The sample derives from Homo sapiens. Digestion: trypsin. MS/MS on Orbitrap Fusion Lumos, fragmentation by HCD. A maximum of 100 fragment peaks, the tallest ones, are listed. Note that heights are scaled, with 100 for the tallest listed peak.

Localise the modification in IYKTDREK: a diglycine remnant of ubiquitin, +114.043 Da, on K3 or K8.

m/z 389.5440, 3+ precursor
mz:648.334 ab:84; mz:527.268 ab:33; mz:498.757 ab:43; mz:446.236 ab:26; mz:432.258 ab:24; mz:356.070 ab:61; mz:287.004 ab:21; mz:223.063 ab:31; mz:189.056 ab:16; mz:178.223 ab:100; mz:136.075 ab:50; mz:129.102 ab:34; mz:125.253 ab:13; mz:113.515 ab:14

Evidence: y3 at 432.258, b6++ at 446.236 and y5 at 648.334. Fits K3. Does not fit K8. The modification lies on K3, hence IYK[+114.0429]TDREK.

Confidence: firm
Annotated peaks:
- 129.102: y1-H2O
- 136.075: Y immonium
- 432.258: y3
- 446.236: b6++
- 527.268: y7++
- 648.334: y5